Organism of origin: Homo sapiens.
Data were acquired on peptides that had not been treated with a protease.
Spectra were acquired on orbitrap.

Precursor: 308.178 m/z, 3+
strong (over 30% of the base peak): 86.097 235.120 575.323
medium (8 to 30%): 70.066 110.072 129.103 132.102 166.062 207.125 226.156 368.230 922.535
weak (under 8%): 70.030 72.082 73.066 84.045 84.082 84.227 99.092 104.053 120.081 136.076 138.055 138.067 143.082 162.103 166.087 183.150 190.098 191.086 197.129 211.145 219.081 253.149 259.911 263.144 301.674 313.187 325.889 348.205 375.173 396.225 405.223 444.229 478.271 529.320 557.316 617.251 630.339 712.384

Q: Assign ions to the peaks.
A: 132.102 y1 +L, 263.144 y2 +M, 478.271 y4 +KS, 575.323 y5 +P, 712.384 y6 +H, 405.223 y7 2+ +P, 211.145 b2 +LP, 348.205 b3 +H, 557.316 y5-H2O, 183.150 a2, 191.086 internal-SM-CO, 207.125 internal-PH-CO, 219.081 internal-SM, 226.156 internal-PK, 235.120 internal-PH, 313.187 internal-PKS, 444.229 internal-PKSM, 70.066 imm P, 84.082 imm K-NH3, 86.097 imm L/I, 104.053 imm M, 110.072 imm H

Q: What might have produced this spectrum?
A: LPHPKSML
Confidence: 99%

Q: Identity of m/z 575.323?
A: The annotation at m/z 575.323 is y5, which stands for the last 5 residues (PKSML), charge 1+.